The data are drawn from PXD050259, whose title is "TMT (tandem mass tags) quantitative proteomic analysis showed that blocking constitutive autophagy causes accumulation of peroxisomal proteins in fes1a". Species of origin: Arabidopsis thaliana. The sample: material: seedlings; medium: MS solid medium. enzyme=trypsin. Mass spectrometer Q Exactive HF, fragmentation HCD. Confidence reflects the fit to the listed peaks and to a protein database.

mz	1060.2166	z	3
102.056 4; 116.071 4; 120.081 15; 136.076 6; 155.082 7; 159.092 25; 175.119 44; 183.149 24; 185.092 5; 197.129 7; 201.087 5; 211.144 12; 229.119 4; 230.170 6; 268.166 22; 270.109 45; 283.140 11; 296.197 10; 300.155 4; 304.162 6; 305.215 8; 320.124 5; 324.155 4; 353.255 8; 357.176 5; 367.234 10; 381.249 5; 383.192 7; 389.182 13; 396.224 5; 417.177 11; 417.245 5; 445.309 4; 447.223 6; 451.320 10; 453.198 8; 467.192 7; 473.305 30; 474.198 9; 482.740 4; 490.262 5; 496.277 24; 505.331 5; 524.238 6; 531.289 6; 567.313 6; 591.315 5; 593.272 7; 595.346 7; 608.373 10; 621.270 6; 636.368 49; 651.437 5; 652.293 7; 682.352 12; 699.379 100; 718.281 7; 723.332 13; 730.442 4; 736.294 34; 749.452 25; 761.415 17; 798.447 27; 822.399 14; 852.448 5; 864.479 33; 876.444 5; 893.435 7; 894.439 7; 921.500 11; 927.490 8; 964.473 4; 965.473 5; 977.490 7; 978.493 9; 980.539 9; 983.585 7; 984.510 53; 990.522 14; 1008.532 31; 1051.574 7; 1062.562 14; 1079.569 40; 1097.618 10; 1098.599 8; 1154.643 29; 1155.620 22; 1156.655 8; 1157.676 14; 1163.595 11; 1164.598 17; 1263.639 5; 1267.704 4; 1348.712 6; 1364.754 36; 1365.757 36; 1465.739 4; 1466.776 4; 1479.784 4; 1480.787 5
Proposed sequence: (+304.21)-PAYLDGSAPGDFGFDPLGLGEVPANLER
Confidence: 90%
Lower-ranked matches: none
Calculated monoisotopic mass: 3177.5943 Da
Mass error: +10.6 ppm
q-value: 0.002
Protein: Chlorophyll a-b binding protein 6, chloroplastic (LHCA1, Q01667)
Location: 55-82
Protein's organism: Arabidopsis thaliana
Observed mass: 3177.628 Da
Residues the ladder does not order: P1-A2, P9-F14, L17-L19, P23-A24
Interpreted peaks: 102.06 is imm. E, 120.08 is imm. F, 136.08 is imm. Y, 155.08 is int PG, 175.12 is y1, 183.15 is int PL-CO, 197.13 is int VP, 211.14 is int PL, 229.12 is int LD, 268.17 is int PLG, 270.11 is int PGD, 283.14 is int PAN, 300.16 is int LGE, 304.16 is y2, 305.22 is cleaved tag, 320.12 is int GDF, 357.18 is int NLE, 381.25 is int PLGL, 383.19 is int DPLG, 396.22 is int PANL, 417.18 is int PGDF, 417.25 is y3, 445.31 is a2, 467.19 is int DFGF, 473.31 is b2, 474.20 is int PGDFG, 531.29 is y4, 567.31 is int PLGLGE, 608.37 is a3, 621.27 is int PGDFGF, 636.37 is b3, 682.35 is y6-NH3, 699.38 is y6, 749.45 is b4, 798.45 is y7, 864.48 is b5, 921.50 is b6, 927.49 is y8, 964.47 is y18-H2O 2+, 980.54 is a7, 984.51 is y9, 990.52 is b7-H2O, 1008.53 is b7, 1051.57 is a8, 1079.57 is b8, 1267.70 is y12, 1364.75 is y13, 1365.76 is y13 13C, 1479.78 is y14, 1480.79 is y14 13C